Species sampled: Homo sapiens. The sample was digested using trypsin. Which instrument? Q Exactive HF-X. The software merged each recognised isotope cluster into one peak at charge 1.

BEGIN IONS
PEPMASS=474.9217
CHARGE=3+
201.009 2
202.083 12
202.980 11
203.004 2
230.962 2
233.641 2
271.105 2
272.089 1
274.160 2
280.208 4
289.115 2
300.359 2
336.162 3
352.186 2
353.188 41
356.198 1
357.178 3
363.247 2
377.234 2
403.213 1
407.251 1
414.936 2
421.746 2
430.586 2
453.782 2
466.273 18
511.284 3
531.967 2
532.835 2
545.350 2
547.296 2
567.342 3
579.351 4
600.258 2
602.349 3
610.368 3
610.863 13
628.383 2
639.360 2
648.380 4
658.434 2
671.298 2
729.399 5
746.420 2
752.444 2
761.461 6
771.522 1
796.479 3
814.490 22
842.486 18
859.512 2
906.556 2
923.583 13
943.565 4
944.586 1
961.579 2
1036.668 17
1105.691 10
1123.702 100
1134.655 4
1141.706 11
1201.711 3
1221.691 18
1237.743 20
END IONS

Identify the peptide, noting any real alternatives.
1. SNSLR[Label:13C(6)]LS[Phospho]LIGDR[Label:13C(6)] | high

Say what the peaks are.
1123.702: y10-H3PO4
353.188: y3
1237.743: y11-H3PO4
466.273: y4
1036.668: y9-H3PO4
923.583: y8-H3PO4
202.083: b2
761.461: y7-H3PO4
1134.655: y9
648.380: y6-H3PO4
336.162: y3-NH3
511.284: y8++
547.296: b5-NH3
746.420: b7-H3PO4
271.105: b3-H2O
363.247: int. SLR[Label:13C(6)]
859.512: b8-H3PO4
233.641: y4++
289.115: b3
272.089: b3-NH3

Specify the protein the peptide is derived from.
Protein furry homolog-like (FRYL, O94915), residues 1939 to 1950.